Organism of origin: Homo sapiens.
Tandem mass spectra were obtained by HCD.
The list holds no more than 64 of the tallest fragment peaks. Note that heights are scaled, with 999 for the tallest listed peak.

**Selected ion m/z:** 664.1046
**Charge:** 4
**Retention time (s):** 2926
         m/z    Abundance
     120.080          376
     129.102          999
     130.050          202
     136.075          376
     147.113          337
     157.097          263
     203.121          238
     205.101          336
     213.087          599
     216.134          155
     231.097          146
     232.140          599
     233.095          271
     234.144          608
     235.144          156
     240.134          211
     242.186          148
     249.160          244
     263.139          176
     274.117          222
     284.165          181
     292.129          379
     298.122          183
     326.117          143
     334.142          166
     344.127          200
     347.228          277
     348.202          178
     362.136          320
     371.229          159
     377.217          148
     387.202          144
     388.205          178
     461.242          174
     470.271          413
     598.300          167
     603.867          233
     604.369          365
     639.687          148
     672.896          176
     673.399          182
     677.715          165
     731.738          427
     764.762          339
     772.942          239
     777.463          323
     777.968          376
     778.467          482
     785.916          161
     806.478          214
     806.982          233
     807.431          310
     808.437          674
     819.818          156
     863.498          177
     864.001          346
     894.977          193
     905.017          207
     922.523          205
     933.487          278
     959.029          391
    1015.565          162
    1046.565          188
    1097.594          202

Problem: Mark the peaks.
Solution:
| m/z | ion |
|---|---|
| 147.113 | y1 |
| 234.144 | y2 |
| 347.228 | y3 |
| 933.487 | y8 |
| 1046.565 | y9 |
| 772.942 | y13²⁺ |
| 894.977 | y15²⁺ |
| 959.029 | y16²⁺ |
| 639.687 | y16³⁺ |
| 1015.565 | y17²⁺ |
| 731.738 | y18³⁺ |
| 764.762 | y19³⁺ |
| 808.437 | y20³⁺ |
| 130.050 | b1 |
| 231.097 | b2 |
| 362.136 | b3 |
| 807.431 | b20³⁺ |
| 129.102 | y1-H2O |
| 216.134 | y2-H2O |
| 213.087 | b2-H2O |
| 344.127 | b3-H2O |
| 334.142 | a3 |
| 371.229 | internal IKE |
| 136.075 | imm(Y) |

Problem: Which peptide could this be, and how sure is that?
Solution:
- [Acetyl]-STMVYIKEDKLEKLTQDEIISK [secure]

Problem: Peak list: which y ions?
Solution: y1, y2, y3, y8, y9, y13, y15, y16, y17, y18, y19 and y20.

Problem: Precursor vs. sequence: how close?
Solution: m/z (calc) = 664.1056; error = -1.5 ppm.